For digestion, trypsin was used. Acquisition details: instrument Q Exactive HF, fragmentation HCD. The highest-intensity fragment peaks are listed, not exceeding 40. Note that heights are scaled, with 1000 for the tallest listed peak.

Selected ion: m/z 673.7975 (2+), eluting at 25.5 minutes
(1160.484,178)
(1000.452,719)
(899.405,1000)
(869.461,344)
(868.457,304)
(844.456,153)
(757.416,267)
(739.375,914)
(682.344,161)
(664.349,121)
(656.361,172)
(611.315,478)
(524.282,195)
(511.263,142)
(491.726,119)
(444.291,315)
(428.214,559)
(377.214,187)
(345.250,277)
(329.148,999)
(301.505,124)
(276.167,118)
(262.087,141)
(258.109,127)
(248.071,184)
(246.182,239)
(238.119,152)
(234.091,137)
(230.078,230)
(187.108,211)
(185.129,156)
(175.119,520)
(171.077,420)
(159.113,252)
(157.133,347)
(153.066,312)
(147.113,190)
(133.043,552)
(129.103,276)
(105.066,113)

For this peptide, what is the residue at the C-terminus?
Arginine, i.e. R.

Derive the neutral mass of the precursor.
(m/z − 1.00728) × 2 = 1345.580 Da.

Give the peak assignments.
| m/z | ion |
|---|---|
| 175.119 | y_1 +R |
| 276.167 | y_2 +T |
| 377.214 | y_3 +T |
| 524.282 | y_4 +F |
| 611.315 | y_5 +S |
| 739.375 | y_7 +GA |
| 899.405 | y_8 +C(cam) |
| 1000.452 | y_9 +T |
| 1160.484 | y_10 +C(cam) |
| 187.108 | b_2 +VS |
| 491.726 | y_9-H2O 2+ |
| 159.113 | a_2 |
| 234.091 | C(cam)T-CO internal |
| 248.071 | SC(cam) internal |
| 262.087 | C(cam)T internal |
| 133.043 | C(cam) immonium |

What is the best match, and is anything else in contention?
VSC(cam)TC(cam)GASFTTR (confidence 0.99)

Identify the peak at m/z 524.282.
The ion y_4 accounts for m/z 524.282: the last 4 residues (FTTR), charge 1+.

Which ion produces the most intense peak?
At m/z 899.405 the ion is y_8, which denotes the last 8 residues (CGASFTTR), charge 1+.